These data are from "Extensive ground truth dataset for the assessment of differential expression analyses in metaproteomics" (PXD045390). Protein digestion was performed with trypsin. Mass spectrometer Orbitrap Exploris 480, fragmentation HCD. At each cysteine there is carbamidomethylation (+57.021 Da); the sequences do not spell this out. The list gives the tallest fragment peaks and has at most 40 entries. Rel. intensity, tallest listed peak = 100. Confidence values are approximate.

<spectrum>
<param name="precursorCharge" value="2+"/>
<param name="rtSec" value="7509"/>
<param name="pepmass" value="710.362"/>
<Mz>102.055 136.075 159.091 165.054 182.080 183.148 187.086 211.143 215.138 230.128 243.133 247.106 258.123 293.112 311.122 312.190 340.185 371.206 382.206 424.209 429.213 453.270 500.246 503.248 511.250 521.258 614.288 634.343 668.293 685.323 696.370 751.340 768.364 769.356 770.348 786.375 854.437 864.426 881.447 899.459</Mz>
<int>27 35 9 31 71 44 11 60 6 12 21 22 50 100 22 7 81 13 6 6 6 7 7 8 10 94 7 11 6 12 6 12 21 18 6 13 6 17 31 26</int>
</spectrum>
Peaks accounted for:
182.080	y1
311.122	y2
424.209	y3
521.258	y4
634.343	y5
258.123	b2
371.206	b3
500.246	b4
614.288	b5
685.323	b6
786.375	b7
899.459	b8
293.112	y2-H2O
503.248	y4-H2O
768.364	b7-H2O
769.356	b7-NH3
881.447	b8-H2O
230.128	a2
183.148	int LP-CO
211.143	int LP
215.138	int TL
243.133	int LE
312.190	int TLP
340.185	int PLE
429.213	int WLE
453.270	int LPLE
102.055	imm(E)
136.075	imm(Y)
159.091	imm(W)
Match: AWLENATLPLEY 0.99
PTMs: none
Molecular formula: C67H98N14O20
Monoisotopic mass: 1418.7082 Da
Intensity explained: 86%
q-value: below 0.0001
Residues the ladder does not order: A1-W2